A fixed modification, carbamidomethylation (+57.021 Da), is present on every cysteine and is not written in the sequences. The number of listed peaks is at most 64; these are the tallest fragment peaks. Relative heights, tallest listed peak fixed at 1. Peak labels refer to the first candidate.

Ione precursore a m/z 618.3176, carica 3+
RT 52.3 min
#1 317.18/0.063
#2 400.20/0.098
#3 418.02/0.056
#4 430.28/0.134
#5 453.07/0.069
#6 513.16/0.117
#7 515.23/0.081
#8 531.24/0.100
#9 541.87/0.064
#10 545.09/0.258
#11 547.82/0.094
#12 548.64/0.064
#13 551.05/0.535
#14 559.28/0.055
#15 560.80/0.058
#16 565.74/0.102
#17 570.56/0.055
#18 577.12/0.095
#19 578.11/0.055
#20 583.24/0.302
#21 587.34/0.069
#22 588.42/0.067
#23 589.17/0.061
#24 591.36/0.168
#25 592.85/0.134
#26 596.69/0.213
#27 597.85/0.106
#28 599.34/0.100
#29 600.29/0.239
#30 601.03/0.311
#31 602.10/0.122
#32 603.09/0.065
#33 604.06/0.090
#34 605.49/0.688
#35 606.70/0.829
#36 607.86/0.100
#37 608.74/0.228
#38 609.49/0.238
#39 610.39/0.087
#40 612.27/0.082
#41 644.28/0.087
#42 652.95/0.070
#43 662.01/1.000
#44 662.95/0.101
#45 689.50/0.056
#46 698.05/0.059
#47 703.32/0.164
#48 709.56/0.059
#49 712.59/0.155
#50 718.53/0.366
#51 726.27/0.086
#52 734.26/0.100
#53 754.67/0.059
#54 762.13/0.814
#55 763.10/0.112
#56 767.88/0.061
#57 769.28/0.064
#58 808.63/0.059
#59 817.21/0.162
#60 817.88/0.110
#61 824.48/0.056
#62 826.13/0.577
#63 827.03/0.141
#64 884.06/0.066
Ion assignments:
ion	m/z
y3	317.18
b4-H2O	400.20
b4	418.02
y4	430.28
b5-H2O	513.16
b5	531.24
y10++	547.82
y15+++	551.05
y11++ or b11++	605.49
b6 or y6	644.28
y12++	662.01
b13++	712.59
y13++	718.53
y14++	762.13
y15++	826.13
Call: SDQSLIDHPDTTLLAAR
Confidence: 0.99
Elemental formula: C78H129N23O29
Monoisotopic mass: 1851.9327 Da
Intensity explained: 44%
Cleavages seen: 7 of 16
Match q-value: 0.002
Observed mass: 1851.931 Da
Order not fixed by the main ion series: S1-D2, I6-D7, H8-L13, A15-R17

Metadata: The proteins underwent trypsin digestion. Frag. method: CID. Low-resolution MS/MS; allow 0.5 m/z on fragment masses.